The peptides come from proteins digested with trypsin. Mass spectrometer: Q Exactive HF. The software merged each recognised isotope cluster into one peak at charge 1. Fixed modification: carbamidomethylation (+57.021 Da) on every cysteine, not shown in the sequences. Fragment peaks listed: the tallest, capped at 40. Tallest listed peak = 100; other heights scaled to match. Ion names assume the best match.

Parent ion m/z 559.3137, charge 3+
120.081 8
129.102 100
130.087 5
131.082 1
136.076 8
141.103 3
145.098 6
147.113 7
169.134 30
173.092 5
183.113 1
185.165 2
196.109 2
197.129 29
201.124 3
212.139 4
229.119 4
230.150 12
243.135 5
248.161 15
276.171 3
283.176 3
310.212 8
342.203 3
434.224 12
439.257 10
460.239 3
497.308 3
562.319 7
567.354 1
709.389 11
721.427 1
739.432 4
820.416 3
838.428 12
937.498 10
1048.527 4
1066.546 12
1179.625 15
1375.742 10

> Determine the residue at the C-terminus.
It is lysine (K).

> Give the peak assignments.
120.081 Imm-F | 129.102 y1-H2O+ | 130.087 y1-NH3+ | 145.098 a2+ | 147.113 y1+ | 169.134 int(PV-CO) | 173.092 b2+ | 197.129 int(PV) | 201.124 int(EV-CO) | 229.119 int(EV) | 230.150 y2-H2O+ | 243.135 int(IE) | 248.161 y2+ | 276.171 int(FK) | 283.176 b3-H2O+ | 310.212 int(PVI) | 342.203 int(VIE) | 434.224 y4+ | 439.257 int(PVIE) | 497.308 b5+ | 562.319 y5+ | 709.389 y6+ | 721.427 b7-H2O+ | 739.432 b7+ | 820.416 y7-H2O+ | 838.428 y7+ | 937.498 y8+ | 1048.527 y9-H2O+ | 1066.546 y9+ | 1179.625 y10+ | 1375.742 y12+

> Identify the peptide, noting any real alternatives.
ATKPVIEVEFKGETK (prob. 99%)

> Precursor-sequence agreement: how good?
Theoretical m/z 559.3137; mass error 0.0 ppm.

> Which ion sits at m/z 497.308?
m/z 497.308 corresponds to b5+, i.e. the first 5 residues (ATKPV), charge 1+.

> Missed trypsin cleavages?
1 in total, after K11.

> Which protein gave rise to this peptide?
Hsp70-like protein (BJF96_g302, A0A2J8E5I6), residues 99 to 113.